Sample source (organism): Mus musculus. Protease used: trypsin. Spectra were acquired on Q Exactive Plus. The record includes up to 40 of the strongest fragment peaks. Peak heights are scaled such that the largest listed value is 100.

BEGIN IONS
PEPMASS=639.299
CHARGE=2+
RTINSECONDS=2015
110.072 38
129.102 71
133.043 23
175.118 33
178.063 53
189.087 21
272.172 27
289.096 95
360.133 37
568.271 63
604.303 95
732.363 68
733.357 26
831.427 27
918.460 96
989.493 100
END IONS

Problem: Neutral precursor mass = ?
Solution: M = (m/z − 1.00728) × 2 = 1276.583 Da.

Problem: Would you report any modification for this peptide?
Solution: Yes, specifically carbamidomethylation on C1.

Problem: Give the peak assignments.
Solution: 133.04 (a1); 175.12 (y1); 289.10 (b2); 360.13 (b3); 604.30 (y6); 732.36 (y7); 831.43 (y8); 918.46 (y9); 989.49 (y10)

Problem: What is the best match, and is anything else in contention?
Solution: C[Carbamidomethyl]QASVQGATEAR
How sure: 0.99
Also possible: none in contention

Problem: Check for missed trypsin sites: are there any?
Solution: There are none.

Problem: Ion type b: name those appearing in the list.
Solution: b2 and b3.